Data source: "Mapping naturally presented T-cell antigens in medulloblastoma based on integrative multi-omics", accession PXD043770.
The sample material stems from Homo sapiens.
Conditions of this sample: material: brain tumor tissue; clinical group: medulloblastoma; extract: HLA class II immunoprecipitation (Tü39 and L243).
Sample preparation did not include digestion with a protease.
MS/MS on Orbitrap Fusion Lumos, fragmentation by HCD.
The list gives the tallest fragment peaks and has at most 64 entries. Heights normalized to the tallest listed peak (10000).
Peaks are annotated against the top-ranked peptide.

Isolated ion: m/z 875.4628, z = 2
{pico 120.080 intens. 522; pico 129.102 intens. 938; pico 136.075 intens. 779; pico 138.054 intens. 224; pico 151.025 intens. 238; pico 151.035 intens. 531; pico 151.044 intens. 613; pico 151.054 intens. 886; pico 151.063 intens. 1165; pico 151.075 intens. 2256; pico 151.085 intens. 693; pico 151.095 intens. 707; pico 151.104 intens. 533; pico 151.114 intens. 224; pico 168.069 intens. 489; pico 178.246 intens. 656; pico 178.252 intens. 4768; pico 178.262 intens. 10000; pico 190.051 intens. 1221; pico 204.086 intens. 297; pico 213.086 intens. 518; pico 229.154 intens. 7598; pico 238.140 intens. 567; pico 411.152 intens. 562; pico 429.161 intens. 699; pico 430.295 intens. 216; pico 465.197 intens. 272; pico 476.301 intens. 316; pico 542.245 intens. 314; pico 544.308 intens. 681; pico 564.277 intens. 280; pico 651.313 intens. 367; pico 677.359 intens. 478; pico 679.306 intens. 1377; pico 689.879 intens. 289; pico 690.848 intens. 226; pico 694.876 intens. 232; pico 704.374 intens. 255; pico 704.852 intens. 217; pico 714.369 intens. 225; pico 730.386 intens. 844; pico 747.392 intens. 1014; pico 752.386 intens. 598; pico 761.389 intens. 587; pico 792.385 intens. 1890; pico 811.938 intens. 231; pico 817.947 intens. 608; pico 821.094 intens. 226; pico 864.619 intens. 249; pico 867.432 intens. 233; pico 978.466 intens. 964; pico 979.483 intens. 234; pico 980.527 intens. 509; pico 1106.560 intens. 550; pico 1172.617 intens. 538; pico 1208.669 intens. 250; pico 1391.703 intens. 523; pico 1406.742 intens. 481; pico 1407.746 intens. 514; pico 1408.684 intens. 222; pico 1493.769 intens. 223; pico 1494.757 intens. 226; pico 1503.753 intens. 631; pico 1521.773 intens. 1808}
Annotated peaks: {"b2": 213.086, "y2": 229.154, "b4-H2O": 411.152, "b4": 429.161, "b5": 542.245, "internal PDTLH": 564.277, "internal PDTLHI": 677.359, "b6": 679.306, "b13-H2O^2": 752.386, "b13^2": 761.389, "b7": 792.385, "y14^2": 817.947, "b8": 978.466, "b9": 1106.560, "y10": 1208.669, "b12": 1408.684, "a13": 1493.769, "b13-H2O": 1503.753, "b13": 1521.773}
Possible sequences:
* DPDTLHIWKTNSLPL (confidence 99%)
PTMs: none
Elemental formula: C80H124N20O24
Calculated mass: 1748.9097 Da
Explained intensity: 35%
Bonds covered: 10 of 14
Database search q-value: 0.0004
Species: Homo sapiens
Stretches of unproven order: D3-T4, T10-S12, P14-L15